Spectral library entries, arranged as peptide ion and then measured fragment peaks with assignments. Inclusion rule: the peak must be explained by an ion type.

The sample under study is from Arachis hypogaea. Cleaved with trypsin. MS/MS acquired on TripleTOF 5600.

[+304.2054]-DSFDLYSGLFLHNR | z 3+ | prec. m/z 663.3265
110.074 | 25 <H immonium>
136.074 | 63 <Y immonium>
175.117 | 15 <y1>
251.151 | 8 <int LH>
258.146 | 13 <int SGL>
272.136 | 6 <y2-NH3>
289.161 | 12 <y2>
409.194 | 10 <y3-NH3>
420.235 | 20 <b1>
426.221 | 21 <y3>
489.261 | 7 <b2-H2O>
507.280 | 9 <b2>
522.279 | 12 <y4-NH3>
539.308 | 15 <y4>
626.329 | 6 <a3>
636.312 | 7 <b3-H2O>
669.364 | 6 <y5-NH3>
686.364 | 16 <y5>
751.358 | 6 <b4-H2O>
769.366 | 100 <b4>
856.481 | 16 <y7>
882.450 | 14 <b5>
943.527 | 29 <y8>
1045.512 | 9 <b6>
1088.561 | 7 <y9-H2O>
1106.554 | 11 <y9>
Est. probability: 99%

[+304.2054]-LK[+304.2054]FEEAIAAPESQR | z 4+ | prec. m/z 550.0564
175.118 | 53 <y1>
286.157 | 30 <y2-NH3>
305.211 | 67 <cleaved tag>
390.198 | 56 <y3>
418.293 | 39 <b1>
519.258 | 27 <y4>
616.301 | 44 <y5>
758.379 | 61 <y7>
850.579 | 72 <b2>
871.455 | 25 <y8>
997.653 | 39 <b3>
1126.701 | 52 <b4>
1255.729 | 88 <b5>
1326.782 | 100 <b6>
1439.832 | 34 <b7>
1510.896 | 27 <b8>
Est. probability: 99%